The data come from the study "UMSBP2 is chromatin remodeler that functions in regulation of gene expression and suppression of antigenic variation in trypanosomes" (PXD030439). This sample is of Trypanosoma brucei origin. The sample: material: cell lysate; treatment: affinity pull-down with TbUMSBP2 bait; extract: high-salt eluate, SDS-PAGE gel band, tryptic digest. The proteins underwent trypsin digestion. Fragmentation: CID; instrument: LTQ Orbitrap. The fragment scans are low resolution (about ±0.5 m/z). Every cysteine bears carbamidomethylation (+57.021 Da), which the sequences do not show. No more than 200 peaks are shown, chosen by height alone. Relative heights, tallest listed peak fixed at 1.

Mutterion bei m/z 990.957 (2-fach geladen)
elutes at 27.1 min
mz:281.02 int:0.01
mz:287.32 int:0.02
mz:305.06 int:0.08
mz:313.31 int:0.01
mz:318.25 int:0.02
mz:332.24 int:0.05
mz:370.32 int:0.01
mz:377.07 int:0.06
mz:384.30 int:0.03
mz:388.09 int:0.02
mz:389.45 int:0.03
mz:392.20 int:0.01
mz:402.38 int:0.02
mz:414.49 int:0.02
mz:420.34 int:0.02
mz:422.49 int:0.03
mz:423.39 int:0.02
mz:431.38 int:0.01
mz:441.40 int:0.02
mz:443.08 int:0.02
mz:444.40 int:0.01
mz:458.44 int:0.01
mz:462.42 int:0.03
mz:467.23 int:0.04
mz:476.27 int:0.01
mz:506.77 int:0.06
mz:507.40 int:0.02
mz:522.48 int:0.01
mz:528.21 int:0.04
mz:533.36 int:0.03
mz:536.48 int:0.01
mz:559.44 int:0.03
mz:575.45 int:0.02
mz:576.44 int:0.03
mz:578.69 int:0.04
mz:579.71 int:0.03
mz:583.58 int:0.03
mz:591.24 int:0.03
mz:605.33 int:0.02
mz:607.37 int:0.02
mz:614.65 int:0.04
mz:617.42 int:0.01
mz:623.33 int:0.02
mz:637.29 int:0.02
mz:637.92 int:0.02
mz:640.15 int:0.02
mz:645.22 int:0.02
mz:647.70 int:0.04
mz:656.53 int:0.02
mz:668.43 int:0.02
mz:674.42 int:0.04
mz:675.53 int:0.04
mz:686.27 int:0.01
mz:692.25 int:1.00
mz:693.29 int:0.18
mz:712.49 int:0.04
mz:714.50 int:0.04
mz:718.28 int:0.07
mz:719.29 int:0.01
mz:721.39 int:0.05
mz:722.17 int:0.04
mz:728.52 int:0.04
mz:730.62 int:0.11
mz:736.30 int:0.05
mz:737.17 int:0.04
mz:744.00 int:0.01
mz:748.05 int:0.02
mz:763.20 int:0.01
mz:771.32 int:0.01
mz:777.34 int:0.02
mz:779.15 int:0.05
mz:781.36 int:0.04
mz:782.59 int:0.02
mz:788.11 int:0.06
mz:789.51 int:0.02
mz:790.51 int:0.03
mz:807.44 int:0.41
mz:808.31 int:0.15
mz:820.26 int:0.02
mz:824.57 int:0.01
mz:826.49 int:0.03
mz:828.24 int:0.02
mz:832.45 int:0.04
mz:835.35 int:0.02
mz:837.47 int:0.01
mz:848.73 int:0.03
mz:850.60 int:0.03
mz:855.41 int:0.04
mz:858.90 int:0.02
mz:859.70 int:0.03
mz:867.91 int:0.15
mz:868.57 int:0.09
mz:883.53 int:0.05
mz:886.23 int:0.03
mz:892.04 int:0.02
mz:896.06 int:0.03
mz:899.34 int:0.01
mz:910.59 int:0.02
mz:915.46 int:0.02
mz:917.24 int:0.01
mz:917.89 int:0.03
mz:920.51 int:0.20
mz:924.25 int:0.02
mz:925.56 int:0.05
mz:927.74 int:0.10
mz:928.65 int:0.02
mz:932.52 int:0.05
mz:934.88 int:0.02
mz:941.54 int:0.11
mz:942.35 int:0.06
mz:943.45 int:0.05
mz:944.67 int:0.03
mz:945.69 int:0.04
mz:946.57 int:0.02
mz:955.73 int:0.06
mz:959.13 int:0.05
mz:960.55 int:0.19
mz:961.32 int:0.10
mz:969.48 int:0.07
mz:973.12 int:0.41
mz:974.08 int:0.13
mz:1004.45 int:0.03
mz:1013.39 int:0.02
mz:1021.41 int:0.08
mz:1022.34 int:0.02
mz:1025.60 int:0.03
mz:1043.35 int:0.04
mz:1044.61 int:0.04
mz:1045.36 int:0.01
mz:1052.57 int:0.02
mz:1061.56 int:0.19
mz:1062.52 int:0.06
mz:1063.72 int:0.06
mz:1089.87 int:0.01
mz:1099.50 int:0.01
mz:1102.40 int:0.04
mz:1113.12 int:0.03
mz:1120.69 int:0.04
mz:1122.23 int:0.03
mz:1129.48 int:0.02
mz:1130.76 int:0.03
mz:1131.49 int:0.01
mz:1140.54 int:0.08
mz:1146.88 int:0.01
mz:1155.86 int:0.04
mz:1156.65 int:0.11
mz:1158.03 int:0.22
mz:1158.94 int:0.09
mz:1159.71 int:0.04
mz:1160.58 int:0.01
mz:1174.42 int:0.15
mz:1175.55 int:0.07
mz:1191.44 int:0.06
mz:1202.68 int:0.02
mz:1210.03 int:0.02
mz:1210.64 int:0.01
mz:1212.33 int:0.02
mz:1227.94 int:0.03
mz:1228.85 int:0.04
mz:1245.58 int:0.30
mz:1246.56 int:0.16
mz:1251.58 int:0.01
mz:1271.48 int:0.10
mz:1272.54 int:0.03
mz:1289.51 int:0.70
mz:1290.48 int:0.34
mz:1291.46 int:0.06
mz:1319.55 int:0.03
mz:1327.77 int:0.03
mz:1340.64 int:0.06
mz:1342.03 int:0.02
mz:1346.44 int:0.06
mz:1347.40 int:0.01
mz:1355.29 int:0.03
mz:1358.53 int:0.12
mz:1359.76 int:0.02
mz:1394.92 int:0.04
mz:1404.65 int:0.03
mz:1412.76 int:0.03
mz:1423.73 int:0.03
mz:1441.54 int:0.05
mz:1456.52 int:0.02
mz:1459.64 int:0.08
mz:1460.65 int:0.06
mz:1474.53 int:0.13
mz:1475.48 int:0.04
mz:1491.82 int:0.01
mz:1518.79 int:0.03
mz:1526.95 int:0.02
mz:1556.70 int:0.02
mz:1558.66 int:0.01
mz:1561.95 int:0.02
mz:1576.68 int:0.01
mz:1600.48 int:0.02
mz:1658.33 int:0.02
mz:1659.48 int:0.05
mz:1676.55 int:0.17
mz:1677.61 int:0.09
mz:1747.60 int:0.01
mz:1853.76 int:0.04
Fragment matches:
y3 305.06
y8 692.25
y9 807.44
y10 920.51
y11 1021.41
y13 1245.58
y14 1358.53
y15 1459.64
y15^2 730.62
y17^2 867.91
y18^2 941.54
b6 736.30
b8 960.55
b9 1061.56
b10 1174.42
b11 1289.51
b12 1346.44
b14 1474.53
b16 1676.55
y11-NH3 1004.45
y12-H2O 1140.54
y14-H2O 1340.64
y15-H2O 1441.54
y16-H2O 1556.70
b6-H2O 718.28
b9-H2O 1043.35
b10-H2O 1156.65
b11-H2O 1271.48
y8 M+1 693.29
b6-H2O M+1 719.29
y9 M+1 808.31
y11 M+1 1022.34
b9 M+1 1062.52
b10 M+1 1175.55
y13 M+1 1246.56
b11-H2O M+1 1272.54
b11 M+1 1290.48
b12 M+1 1347.40
y15 M+1 1460.65
b14 M+1 1475.48
b16 M+1 1677.61
Best hit: VFCDTLSHTIDGGASDASK
Confidence: very high, 99%
Mods: only the fixed ones; Formula: C82H129N23O32S; Monoisotopic mass: 1979.8895 Da; Intensity explained: 53%; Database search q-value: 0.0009; From protein: Dynamin, putative (Tb03.48K5.360, Q582Q9); Location: 332-350